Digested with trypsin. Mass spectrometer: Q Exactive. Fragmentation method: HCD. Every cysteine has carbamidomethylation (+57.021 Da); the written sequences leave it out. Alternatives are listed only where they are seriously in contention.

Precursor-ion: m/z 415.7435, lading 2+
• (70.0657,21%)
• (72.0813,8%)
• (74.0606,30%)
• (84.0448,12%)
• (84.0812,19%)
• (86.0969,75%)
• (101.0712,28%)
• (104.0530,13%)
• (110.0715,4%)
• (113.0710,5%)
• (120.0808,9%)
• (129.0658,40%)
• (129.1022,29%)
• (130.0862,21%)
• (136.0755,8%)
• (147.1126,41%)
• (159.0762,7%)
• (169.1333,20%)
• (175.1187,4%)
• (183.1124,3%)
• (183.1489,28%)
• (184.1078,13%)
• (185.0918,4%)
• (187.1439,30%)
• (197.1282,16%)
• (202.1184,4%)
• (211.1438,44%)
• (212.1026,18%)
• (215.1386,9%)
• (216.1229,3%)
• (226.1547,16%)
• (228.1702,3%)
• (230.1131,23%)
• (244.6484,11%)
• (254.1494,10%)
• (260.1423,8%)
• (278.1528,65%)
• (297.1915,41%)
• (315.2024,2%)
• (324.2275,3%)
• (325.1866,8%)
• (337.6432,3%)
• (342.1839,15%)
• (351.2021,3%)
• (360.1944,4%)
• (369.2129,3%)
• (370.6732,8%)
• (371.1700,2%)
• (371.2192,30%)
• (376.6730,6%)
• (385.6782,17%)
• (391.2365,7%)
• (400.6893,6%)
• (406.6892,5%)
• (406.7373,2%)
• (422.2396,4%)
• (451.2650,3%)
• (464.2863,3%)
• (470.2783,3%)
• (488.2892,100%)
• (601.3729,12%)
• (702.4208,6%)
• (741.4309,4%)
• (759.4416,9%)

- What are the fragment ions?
  147.1126 y1 +K | 278.1528 y2 +M | 391.2365 y3 +I | 488.2892 y4 +P | 244.6484 y4 2+ | 601.3729 y5 +L | 702.4208 y6 +T | 759.4416 y7 +G | 129.0658 b2 +AG | 230.1131 b3 +T | 129.1022 y1-H2O | 130.0862 y1-NH3 | 260.1423 y2-H2O | 470.2783 y4-H2O | 741.4309 y7-H2O | 371.2192 y7-H2O 2+ | 212.1026 b3-H2O | 325.1866 b4-H2O | 422.2396 b5-H2O | 101.0712 a2 | 202.1184 a3 | 406.7373 precursor-H2O 2+ | 159.0762 GT internal | 183.1489 LP-CO internal | 187.1439 TL-CO internal | 197.1282 TL-H2O internal | 211.1438 LP internal | 215.1386 TL internal | 324.2275 LPI internal | 342.1839 PIM internal | 369.2129 GTLP internal | 70.0657 imm P | 74.0606 imm T | 84.0812 imm K-NH3 | 86.0969 imm L/I | 104.0530 imm M

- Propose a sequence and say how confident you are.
  AGTLPIMK
Est. probability: 99%

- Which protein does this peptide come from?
  Probable butyrate kinase (buk, B5Y8N2, Coprothermobacter proteolyticus), residues 217 to 224.

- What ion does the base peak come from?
  The signal at m/z 488.2892 corresponds to y4, namely the last 4 residues (PIMK), charge 1+.